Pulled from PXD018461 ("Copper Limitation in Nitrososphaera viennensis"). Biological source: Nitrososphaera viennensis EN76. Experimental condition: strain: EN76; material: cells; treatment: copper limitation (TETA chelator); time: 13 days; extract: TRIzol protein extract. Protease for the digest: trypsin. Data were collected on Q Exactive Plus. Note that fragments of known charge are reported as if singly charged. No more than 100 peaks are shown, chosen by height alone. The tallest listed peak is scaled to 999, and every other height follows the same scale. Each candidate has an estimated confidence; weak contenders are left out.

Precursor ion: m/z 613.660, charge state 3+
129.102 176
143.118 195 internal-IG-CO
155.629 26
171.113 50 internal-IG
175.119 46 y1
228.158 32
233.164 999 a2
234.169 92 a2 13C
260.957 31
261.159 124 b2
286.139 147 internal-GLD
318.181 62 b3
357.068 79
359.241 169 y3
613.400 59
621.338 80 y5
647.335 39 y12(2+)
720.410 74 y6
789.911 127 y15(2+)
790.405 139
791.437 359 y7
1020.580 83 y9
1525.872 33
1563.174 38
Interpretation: FIGLDASDTKAVFDALR 99%
PTMs: none; Formula: C83H131N21O26; Explained intensity: 81%; Protein's organism: Nitrososphaera viennensis; Neutral mass: 1837.958 Da; Order not fixed by the main ion series: F1-I2, L4-D5, A6-D8, T9-K10, F13-D14, A15-L16